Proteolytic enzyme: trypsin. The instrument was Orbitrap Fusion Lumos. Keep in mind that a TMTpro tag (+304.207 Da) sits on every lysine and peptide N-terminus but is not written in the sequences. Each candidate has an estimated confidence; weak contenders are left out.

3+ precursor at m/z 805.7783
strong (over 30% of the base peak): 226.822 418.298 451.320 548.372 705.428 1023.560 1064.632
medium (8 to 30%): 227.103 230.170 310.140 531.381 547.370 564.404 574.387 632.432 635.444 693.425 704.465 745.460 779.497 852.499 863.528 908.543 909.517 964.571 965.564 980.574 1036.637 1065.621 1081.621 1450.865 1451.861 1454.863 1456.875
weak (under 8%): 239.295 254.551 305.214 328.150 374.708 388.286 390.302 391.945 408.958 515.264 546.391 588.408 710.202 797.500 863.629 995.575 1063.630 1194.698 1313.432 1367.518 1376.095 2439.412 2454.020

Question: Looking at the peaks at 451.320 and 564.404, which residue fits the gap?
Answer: They sit 113.084 apart, and that matches leucine or isoleucine (L/I) (residue mass 113.084).

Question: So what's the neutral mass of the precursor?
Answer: By the relation M = (m/z − 1.00728) × 3, M is 2414.313 Da.

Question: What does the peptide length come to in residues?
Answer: Peptide length = 18 residues.

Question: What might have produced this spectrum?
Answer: IGVMFGNPETTTGGNALK
Reliability: 0.99

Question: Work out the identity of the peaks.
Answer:
whole tag: 305.214
internal PET-H2O: 310.140
internal PET: 328.150
a1: 390.302
b1: 418.298
y1: 451.320
a3: 546.391
y2: 564.404
b3: 574.387
y3: 635.444
b4: 705.428
b5: 852.499
y6: 863.528
b6: 909.517
y7: 964.571
b7: 1023.560
y8: 1065.621
Likely also present: LITFEGVPK (2+), giving b2 531.381, y2 548.372, b3 632.432, y4 704.465, b4 779.497, b5 908.543, b6 965.564, y6 980.574, b7 1064.632, y7 1081.621, y8 1194.698